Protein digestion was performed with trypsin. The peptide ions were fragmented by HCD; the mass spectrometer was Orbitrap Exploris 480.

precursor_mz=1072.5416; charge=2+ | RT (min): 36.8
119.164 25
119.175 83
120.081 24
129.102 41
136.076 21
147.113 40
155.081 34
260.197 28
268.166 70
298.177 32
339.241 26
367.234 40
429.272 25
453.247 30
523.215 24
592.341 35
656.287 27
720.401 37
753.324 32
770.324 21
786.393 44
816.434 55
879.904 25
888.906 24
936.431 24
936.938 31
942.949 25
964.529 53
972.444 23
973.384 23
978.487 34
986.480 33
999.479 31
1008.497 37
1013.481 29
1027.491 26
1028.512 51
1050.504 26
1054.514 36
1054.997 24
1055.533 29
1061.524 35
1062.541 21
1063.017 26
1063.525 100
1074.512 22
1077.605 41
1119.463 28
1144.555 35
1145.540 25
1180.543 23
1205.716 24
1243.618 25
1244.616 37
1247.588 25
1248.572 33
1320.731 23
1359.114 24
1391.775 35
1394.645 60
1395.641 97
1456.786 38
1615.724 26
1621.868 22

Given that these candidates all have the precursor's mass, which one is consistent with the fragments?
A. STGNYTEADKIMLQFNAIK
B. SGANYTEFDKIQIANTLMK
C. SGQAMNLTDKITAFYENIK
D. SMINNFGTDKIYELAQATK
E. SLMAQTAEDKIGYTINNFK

A, peptide STGNYTEADKIMLQFNAIK. The b and y ions that match come to 16 for A, 2 for B, 4 for C, 2 for D and 2 for E.

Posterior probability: 0.99
Peak assignments: 147.11 y1 | 260.20 y2 | 592.34 y5 | 720.40 y6 | 964.53 y8 | 1077.61 y9 | 1205.72 y10 | 1320.73 y11 | 1391.78 y12 | 1621.87 y14 | 978.49 y17²⁺ | 523.22 b5 | 1180.54 b11 | 656.29 b12²⁺ | 942.95 b17²⁺ | 999.48 b18²⁺ | 129.10 y1-H2O | 1063.53 prec-H2O²⁺ | 120.08 immonium F | 136.08 immonium Y